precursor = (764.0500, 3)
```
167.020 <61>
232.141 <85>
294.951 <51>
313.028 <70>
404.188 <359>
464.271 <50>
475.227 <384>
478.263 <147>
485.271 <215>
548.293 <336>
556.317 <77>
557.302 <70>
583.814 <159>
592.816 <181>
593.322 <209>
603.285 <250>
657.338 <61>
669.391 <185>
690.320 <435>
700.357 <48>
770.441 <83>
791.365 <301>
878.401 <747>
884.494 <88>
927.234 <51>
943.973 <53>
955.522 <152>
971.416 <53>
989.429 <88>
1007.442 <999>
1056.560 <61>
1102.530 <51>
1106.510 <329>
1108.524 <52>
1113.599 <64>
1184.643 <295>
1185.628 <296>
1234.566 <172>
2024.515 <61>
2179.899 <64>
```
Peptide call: KAEGVALTNATGAVESTSQAGDRG 99%
Mods: none; Chemical formula: C92H156N30O38; Calculated monoisotopic mass: 2289.1197 Da; Error: +3.7 ppm; Matched intensity: 87%; Protein match: Protein kinase C and casein kinase substrate in neurons protein 1 (PACSIN1, Q9BY11); Position in protein: 322-345; Order not fixed by the main ion series: K1-V5, G21-D22, R23-G24
Identified fragments:
```
167.020 <61> <?>
232.141 <85> <y2>
294.951 <51> <?>
313.028 <70> <?>
404.188 <359> <y4>
464.271 <50> <?>
475.227 <384> <y5>
478.263 <147> <b10(2+)>
485.271 <215> <b5>
548.293 <336> <b12-H2O(2+)>
556.317 <77> <b6>
557.302 <70> <b12(2+)>
583.814 <159> <b13-H2O(2+)>
592.816 <181> <b13(2+)>
593.322 <209> <b13(2+) iso1>
603.285 <250> <y6>
657.338 <61> <?>
669.391 <185> <b7>
690.320 <435> <y7>
700.357 <48> <?>
770.441 <83> <b8>
791.365 <301> <y8>
878.401 <747> <y9>
884.494 <88> <b9>
927.234 <51> <?>
943.973 <53> <b20(2+)>
955.522 <152> <b10>
971.416 <53> <?>
989.429 <88> <y10-H2O>
1007.442 <999> <y10>
1056.560 <61> <b11>
1102.530 <51> <?>
1106.510 <329> <y11>
1108.524 <52> <?>
1113.599 <64> <b12>
1184.643 <295> <b13>
1185.628 <296> <?>
1234.566 <172> <y13>
2024.515 <61> <?>
2179.899 <64> <?>
```

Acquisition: Derived from Homo sapiens. For these spectra the fragmentation method was HCD.